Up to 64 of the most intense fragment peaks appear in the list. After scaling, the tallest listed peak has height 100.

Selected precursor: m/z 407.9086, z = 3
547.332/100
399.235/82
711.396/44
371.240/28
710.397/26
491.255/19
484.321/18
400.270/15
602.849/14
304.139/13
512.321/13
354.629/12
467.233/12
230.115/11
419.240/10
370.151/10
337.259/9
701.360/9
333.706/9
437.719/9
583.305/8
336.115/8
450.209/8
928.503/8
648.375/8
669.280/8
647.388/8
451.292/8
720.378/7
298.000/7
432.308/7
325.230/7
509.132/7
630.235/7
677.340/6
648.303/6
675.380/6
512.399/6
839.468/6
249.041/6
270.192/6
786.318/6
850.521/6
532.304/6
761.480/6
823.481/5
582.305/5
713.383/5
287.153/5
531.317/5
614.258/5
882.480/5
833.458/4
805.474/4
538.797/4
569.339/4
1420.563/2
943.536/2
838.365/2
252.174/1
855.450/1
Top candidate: RLELYFRPK
Reliability: firm, 99%
Mods: none
Chemical formula: C58H92N16O13
Precursor error: +0.8 ppm
Intensity explained: 44%
Cleavages seen: 5 of 8
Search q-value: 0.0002
Taxon: Mus musculus
Order taken from the database: R1-L2, R7-K9
What each peak is: 270.19 b2, 371.24 a3, 399.24 b3, 400.27 y3, 484.32 a4, 512.32 b4, 547.33 y4, 647.39 a5, 675.38 b5, 710.40 y5, 823.48 y6

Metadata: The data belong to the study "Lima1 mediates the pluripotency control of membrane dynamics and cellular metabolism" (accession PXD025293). The sample was taken from Mus musculus. The sample: treatment: proximity-dependent biotinylation of Lima1 interactors; extract: anti-biotin antibody enrichment of biotinylated peptides. Peptides were produced with trypsin as the protease. The peptides were measured on timsTOF Pro. The software merged each recognised isotope cluster into one peak at charge 1.